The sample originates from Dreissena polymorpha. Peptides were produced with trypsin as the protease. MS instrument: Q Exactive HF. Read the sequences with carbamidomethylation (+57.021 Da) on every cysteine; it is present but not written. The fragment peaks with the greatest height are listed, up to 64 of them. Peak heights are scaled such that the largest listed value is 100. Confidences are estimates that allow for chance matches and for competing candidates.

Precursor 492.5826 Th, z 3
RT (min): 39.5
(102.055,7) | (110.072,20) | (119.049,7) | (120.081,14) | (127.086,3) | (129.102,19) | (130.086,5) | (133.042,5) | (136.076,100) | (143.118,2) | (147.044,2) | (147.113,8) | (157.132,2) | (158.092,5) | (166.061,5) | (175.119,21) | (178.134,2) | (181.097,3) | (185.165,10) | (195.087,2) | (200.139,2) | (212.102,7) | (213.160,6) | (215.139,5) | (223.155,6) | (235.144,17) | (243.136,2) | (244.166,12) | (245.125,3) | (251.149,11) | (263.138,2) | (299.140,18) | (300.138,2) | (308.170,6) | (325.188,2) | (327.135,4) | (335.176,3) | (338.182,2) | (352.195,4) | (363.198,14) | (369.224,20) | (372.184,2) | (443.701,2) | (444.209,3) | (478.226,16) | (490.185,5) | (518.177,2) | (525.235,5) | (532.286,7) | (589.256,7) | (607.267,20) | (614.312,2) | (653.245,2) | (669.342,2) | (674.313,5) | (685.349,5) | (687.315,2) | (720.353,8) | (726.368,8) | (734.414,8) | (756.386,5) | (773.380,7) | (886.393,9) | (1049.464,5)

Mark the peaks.
175.12 y1, 607.27 y5, 478.23 y4, 363.20 y3, 720.35 y6, 589.26 y5-H2O, 102.06 imm E, 773.38 y7-H2O, 756.39 b7, 685.35 b6, 158.09 y1-NH3, 245.13 y2-NH3, 243.14 b4^2+, 614.31 b5, 372.18 b3

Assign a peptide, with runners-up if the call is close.
  NKELEAALEDTSR (0.98)

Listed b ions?
b3, b4, b5, b6 and b7.

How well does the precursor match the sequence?
Expected m/z 492.5827; deviation -0.3 ppm.

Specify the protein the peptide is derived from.
Paramyosin (DPMN_112278, A0A9D4QQI0), residues 573 to 585.

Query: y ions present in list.
y1, y3, y4, y5 and y6.